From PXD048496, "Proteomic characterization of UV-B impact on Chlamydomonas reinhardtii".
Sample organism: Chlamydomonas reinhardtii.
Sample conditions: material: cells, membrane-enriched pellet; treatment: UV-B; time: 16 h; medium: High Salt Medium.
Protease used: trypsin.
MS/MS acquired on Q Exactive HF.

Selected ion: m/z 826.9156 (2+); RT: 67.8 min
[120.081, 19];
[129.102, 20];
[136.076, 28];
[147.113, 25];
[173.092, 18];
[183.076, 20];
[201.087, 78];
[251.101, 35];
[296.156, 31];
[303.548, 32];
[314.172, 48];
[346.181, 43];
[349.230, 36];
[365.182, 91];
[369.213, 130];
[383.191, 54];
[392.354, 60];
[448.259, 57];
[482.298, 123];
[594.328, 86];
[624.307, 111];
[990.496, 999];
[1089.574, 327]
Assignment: EALSYVGNIEEAMVK
Match probability: 90%
Modifications: none | Bond coverage: 5 of 14 | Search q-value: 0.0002 | Protein: peptidylprolyl isomerase (CHLRE_03g189800v5, A8IRU6) | Taxon: Chlamydomonas reinhardtii | Observed mass: 1651.817 Da | Order taken from the database: E1-A2, S4-V6, G7-E11, A12-V14
Fragment assignments:
[120.081, 19] "n/a";
[129.102, 20] "y1-H2O";
[136.076, 28] "Y immonium";
[147.113, 25] "y1";
[173.092, 18] "a2";
[183.076, 20] "b2-H2O";
[201.087, 78] "b2";
[251.101, 35] "n/a";
[296.156, 31] "n/a";
[303.548, 32] "n/a";
[314.172, 48] "b3";
[346.181, 43] "n/a";
[349.230, 36] "n/a";
[365.182, 91] "n/a";
[369.213, 130] "n/a";
[383.191, 54] "b4-H2O";
[392.354, 60] "n/a";
[448.259, 57] "y4";
[482.298, 123] "n/a";
[594.328, 86] "n/a";
[624.307, 111] "n/a";
[990.496, 999] "y9";
[1089.574, 327] "n/a"